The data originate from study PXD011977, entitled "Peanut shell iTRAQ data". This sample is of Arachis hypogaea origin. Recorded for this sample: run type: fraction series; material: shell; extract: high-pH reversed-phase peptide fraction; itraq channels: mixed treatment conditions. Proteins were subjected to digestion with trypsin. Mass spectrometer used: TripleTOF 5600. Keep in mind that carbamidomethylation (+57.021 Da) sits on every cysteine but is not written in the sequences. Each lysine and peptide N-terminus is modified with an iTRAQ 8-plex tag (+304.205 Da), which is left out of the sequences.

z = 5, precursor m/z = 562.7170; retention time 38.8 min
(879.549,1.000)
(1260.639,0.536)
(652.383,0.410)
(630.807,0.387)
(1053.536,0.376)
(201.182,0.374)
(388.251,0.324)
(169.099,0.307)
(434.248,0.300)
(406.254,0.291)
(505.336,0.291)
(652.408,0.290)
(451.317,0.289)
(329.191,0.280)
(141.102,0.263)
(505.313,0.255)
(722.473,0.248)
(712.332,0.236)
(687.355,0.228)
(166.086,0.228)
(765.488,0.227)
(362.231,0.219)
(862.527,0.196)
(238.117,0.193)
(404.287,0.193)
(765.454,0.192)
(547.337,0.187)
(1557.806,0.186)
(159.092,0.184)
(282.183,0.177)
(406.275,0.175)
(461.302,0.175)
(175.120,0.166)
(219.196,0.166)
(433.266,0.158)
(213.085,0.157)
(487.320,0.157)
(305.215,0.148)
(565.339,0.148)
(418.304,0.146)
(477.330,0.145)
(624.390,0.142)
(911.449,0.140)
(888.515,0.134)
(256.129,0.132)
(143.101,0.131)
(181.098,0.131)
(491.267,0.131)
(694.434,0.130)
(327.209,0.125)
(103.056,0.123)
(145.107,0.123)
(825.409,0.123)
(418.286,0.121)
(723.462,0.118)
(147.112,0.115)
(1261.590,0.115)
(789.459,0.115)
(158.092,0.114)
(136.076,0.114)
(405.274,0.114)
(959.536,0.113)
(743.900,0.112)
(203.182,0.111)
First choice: TVFIIGATNRPDIIDPALLRPGR
Confidence: fairly high, 90%
Theoretical neutral mass: 2808.6281 Da
Explained intensity: 28%
Backbone bonds with an ion: 7 of 22
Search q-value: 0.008
Annotated peaks:
158.09	y1-NH3
175.12	y1
282.18	int(PAL)
305.22	cleaved tag
329.19	y3
406.25	b1
477.33	a2
487.32	b2-H2O
505.34	b2
624.39	a3
652.41	b3
694.43	y6-NH3
765.49	b4
862.53	y8-NH3
879.55	y8